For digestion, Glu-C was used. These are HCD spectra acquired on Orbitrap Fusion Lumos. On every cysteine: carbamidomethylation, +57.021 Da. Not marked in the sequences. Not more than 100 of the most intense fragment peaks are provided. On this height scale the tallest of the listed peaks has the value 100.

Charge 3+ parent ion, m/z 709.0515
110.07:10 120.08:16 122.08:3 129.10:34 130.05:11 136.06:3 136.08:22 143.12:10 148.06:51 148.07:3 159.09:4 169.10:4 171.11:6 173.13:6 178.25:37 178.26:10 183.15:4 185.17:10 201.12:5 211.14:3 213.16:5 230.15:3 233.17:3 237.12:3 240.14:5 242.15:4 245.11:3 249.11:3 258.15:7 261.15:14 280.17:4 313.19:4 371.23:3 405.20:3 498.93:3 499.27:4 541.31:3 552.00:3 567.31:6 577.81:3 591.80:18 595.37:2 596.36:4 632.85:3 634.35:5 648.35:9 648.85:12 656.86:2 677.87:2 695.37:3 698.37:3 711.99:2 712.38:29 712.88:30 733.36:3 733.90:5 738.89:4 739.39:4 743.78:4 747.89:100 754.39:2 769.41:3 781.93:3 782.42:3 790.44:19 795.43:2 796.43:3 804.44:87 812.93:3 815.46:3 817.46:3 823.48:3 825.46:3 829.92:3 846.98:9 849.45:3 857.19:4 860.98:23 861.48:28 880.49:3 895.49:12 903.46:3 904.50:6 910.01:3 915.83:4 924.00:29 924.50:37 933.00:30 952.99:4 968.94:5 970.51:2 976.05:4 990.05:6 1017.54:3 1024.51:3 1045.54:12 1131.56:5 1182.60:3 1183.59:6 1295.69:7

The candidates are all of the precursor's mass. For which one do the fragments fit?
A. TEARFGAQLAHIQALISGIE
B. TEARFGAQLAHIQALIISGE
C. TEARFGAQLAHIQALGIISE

A
Count the b and y ions that match: 15 for A, 12 for B and 10 for C.

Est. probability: 0.99
Ion assignments:
110.07  imm H
120.08  imm F
130.05  y1-H2O
143.12  int. GI-CO
148.06  y1
171.11  int. GI
173.13  int. IS-CO
201.12  int. IS
240.14  int. ISG-H2O
242.15  int. QL
258.15  int. ISG
261.15  y2
313.19  int. AQL
371.23  int. LISG
405.20  y4
567.31  y11-H2O^2
591.80  b11^2
648.35  b12^2
648.85  b12^2 M+1
712.38  b13^2
712.88  b13^2 M+1
733.36  b7
738.89  b14-H2O^2
739.39  b14-NH3^2
747.89  b14^2
795.43  b15-H2O^2
804.44  b15^2
825.46  y16-H2O^2
860.98  b16^2
861.48  b16^2 M+1
895.49  b17-H2O^2
904.50  b17^2
924.00  b18-H2O^2
924.50  b18-NH3^2
933.00  b18^2
1045.54  b10
1182.60  b11
1295.69  b12